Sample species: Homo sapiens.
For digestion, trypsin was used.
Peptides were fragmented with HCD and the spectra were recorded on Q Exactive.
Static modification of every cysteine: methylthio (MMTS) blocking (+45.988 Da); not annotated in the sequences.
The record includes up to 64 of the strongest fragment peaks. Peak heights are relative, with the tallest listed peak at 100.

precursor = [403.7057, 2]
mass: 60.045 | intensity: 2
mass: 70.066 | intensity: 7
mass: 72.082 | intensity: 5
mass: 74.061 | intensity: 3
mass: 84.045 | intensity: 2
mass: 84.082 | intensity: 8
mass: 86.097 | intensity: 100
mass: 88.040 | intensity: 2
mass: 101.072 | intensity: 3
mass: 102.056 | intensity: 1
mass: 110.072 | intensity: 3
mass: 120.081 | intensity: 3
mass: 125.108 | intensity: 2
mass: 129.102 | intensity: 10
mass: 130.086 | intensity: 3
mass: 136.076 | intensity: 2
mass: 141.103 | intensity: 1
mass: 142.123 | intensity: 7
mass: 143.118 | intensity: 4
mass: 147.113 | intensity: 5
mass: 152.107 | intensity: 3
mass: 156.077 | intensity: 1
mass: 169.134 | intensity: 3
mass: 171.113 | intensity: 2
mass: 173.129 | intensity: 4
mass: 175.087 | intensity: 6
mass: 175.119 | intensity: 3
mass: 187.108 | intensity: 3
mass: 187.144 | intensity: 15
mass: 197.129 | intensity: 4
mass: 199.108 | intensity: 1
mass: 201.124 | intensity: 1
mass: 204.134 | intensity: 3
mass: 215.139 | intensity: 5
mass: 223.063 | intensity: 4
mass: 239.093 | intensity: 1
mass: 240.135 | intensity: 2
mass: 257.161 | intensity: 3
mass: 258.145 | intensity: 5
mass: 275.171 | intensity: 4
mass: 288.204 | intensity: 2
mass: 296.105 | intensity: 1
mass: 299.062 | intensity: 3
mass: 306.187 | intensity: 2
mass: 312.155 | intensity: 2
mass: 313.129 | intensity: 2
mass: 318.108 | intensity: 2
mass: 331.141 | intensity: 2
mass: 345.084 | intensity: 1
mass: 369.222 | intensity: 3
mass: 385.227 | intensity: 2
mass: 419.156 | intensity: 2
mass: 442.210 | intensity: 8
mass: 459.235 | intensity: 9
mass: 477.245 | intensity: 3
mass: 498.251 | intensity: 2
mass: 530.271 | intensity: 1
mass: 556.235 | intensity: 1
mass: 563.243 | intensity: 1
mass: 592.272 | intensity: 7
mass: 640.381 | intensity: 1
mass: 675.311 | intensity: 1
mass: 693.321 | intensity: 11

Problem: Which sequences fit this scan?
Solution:
1) ITDTNSR, fairly high, 85%
2) other, very low, 15%

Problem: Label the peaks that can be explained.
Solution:
* 86.097 = L/I immonium
* 187.144 = a2
* 693.321 = y6
* 459.235 = y4-H2O
* 592.272 = y5
* 215.139 = b2
* 197.129 = b2-H2O
* 74.061 = T immonium
* 175.119 = y1
* 477.245 = y4
* 312.155 = b3-H2O
* 60.045 = S immonium
* 88.040 = D immonium
* 675.311 = y6-H2O

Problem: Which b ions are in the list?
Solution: b2.

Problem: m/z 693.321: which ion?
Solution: You are looking at y6 at m/z 693.321, which corresponds to the last 6 residues (TDTNSR), charge 1+.

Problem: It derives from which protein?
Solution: E3 ubiquitin-protein ligase UBR4 (UBR4, Q5T4S7), residues 3174 to 3180.

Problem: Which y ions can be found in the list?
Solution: y1, y4, y5 and y6.